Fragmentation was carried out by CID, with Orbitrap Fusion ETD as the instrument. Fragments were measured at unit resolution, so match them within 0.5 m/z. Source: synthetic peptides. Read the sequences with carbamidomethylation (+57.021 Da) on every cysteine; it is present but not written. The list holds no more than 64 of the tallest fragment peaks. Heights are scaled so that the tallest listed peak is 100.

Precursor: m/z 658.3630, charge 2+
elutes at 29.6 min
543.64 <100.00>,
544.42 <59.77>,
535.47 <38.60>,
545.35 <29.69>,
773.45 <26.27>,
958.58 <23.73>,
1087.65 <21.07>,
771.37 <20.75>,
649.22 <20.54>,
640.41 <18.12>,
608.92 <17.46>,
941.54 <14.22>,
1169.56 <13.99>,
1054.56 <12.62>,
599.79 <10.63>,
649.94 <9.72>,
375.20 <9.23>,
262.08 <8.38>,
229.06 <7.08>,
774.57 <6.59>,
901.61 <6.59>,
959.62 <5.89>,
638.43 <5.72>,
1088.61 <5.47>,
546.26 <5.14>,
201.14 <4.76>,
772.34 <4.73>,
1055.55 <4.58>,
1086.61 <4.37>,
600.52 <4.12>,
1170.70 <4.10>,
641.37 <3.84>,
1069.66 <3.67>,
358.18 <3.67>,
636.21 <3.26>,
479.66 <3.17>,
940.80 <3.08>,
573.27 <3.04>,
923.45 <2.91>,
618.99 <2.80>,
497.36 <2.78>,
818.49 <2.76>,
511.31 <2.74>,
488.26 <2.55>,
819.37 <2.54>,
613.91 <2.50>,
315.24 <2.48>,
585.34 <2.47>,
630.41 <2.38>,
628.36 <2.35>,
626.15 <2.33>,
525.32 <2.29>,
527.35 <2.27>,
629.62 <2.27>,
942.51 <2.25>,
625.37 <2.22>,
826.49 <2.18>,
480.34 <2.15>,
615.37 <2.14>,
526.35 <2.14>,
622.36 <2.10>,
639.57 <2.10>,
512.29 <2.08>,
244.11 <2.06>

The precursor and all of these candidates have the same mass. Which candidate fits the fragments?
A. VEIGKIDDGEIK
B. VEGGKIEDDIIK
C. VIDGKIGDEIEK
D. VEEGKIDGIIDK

D, peptide VEEGKIDGIIDK. Count the b and y ions that match: 8 for A, 7 for B, 4 for C and 20 for D.

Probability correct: 99%
What each peak is: 262.08: y2 +DK; 375.20: y3 +I; 488.26: y4 +I; 545.35: y5 +G; 773.45: y7 +ID; 901.61: y8 +K; 958.58: y9 +G; 1087.65: y10 +E; 608.92: y11++ +E; 229.06: b2 +VE; 771.37: b7; 941.54: b9 +GI; 1054.56: b10 +I; 1169.56: b11 +D; 244.11: y2-H2O; 527.35: y5-H2O; 1069.66: y10-H2O; 535.47: y10-H2O++; 599.79: y11-H2O++; 525.32: b5-H2O; 638.43: b6-H2O; 923.45: b9-H2O; 201.14: a2; 628.36: a6; 649.22: parent-H2O++; 546.26: y5 isotope; 639.57: b6-H2O isotope; 772.34: b7 isotope; 774.57: y7 isotope; 942.51: b9 isotope; 959.62: y9 isotope; 1055.55: b10 isotope; 1088.61: y10 isotope; 1170.70: b11 isotope